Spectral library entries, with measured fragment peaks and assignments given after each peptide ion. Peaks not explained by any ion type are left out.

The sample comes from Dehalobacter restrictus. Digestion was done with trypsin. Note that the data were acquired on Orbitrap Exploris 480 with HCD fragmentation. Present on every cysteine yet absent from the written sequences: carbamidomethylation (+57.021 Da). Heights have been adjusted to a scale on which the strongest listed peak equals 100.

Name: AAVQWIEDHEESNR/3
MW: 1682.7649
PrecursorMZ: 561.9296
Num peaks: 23
110.071 51 imm(H)
115.087 63 a2
143.081 52 b2
159.092 25 imm(W)
175.119 38 y1
228.135 49 internal VQ
242.150 22 b3
376.193 22 y3
386.172 33 y6^2
443.686 27 y7^2
499.202 35 y8-H2O^2
505.236 34 y4
508.207 42 y8^2
564.749 65 y9^2
634.279 49 y5
649.276 43 y10-NH3^2
657.789 64 y10^2
712.812 33 y11-H2O^2
713.307 100 y11-NH3^2
771.338 69 y6
886.364 47 y7
1015.407 94 y8
1128.490 42 y9
Estimated confidence: almost certain

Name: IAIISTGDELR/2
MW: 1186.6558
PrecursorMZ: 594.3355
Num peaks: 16
157.133 29 a2
175.119 33 y1
185.128 59 b2
189.087 7 internal ST
199.181 22 internal II-CO
201.123 10 internal IS
227.176 8 internal II
288.203 11 y2
298.213 25 b3
417.245 13 y3
589.294 14 y5
690.340 19 y6
777.373 100 y7
890.457 60 y8
1003.541 23 y9
1074.580 14 y10
Estimated confidence: almost certain

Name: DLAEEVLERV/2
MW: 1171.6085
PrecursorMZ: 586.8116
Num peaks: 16
173.092 9 internal AE-CO
201.087 15 internal AE
201.123 100 a2
229.119 51 b2
274.188 9 y2
300.156 13 b3
330.130 8 internal AEE
403.230 12 y3
429.199 6 b4
516.314 29 y4
615.382 29 y5
726.414 4 y6-H2O
744.425 43 y6
855.457 5 y7-H2O
873.467 43 y7
944.505 53 y8
Estimated confidence: almost certain

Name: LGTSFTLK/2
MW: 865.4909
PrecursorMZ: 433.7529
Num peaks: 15
120.081 100 imm(F)
129.102 88 y1-H2O
130.086 69 y1-NH3
143.118 20 a2
147.113 95 y1
171.113 30 b2
260.198 38 y2
361.245 23 y3
368.207 18 y7-H2O^2
508.314 17 y4
589.298 16 b6-H2O
595.342 26 y5
696.393 30 y6
735.402 44 y7-H2O
753.414 98 y7
Estimated confidence: almost certain